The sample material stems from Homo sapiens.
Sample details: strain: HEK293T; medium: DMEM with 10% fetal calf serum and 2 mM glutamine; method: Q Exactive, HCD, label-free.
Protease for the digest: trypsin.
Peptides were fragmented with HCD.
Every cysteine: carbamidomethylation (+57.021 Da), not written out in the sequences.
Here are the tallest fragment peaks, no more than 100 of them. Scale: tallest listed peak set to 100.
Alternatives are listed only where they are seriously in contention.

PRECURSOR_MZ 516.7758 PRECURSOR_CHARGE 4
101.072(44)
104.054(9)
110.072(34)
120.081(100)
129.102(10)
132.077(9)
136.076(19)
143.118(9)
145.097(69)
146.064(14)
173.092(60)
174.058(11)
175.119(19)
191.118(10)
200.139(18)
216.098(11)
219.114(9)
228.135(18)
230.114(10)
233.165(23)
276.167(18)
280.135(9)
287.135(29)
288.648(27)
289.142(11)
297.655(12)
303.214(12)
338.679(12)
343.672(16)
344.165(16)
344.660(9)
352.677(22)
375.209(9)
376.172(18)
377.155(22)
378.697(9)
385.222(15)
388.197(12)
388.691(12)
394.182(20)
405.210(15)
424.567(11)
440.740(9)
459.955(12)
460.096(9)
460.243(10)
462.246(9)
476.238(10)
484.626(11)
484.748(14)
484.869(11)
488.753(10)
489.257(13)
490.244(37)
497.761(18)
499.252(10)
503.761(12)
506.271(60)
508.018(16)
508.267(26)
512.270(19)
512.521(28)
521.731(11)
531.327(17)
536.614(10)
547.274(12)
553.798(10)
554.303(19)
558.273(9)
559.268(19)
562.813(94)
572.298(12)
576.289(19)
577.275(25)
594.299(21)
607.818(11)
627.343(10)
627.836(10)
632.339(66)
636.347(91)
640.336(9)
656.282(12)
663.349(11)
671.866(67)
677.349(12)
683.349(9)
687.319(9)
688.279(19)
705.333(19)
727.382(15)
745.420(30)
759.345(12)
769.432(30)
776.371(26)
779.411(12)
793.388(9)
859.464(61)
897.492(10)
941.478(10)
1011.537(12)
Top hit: QQHLSQAFINQHTVERK [near certain]
Mods: none
Formula: C89H142N30O27
Mass error: +3.9 ppm
Cleavages seen: 11 of 16
Species: Homo sapiens
Precursor neutral mass: 2063.074 Da
Order taken from the database: Q1-H3, H12-T13, V14-E15, R16-K17
Annotation: {"imm(F)": 120.081, "y9 2+": 562.813, "y10 2+": 636.347, "y11 2+": 671.866, "y8 2+": 506.271, "a1": 101.072, "b4-NH3": 490.244, "imm(H)": 110.072, "y6": 769.432, "int. SQA": 287.135, "prec-NH3 4+": 512.521, "b5-H2O 2+": 288.648, "b7-NH3": 776.371, "b5-NH3": 577.275, "b3-NH3": 377.155, "b6-H2O 2+": 352.677, "b5": 594.299, "b3": 394.182, "b6-NH3": 705.333, "b5-H2O": 576.289, "prec-H2O 4+": 512.270, "y9-NH3 2+": 554.303, "int. IN": 228.135, "int. IN-CO": 200.139, "b3-H2O": 376.172, "y8-NH3 2+": 497.761, "y4": 531.327, "y12-NH3 2+": 727.382, "y6 2+": 385.222, "b4-H2O": 489.257, "y2": 303.214, "b5 2+": 297.655, "y13 2+": 779.411, "b7-NH3 2+": 388.691, "y8": 1011.537, "b7-H2O 2+": 388.197, "int. SQ": 216.098, "y10 3+": 424.567, "y11-NH3 2+": 663.349, "b5-NH3 2+": 289.142, "y10-H2O 2+": 627.343, "int. AF-CO": 191.118, "y7": 897.492, "y10-NH3 2+": 627.836, "y1-H2O": 129.102, "int. AF": 219.114, "y7-NH3 2+": 440.740}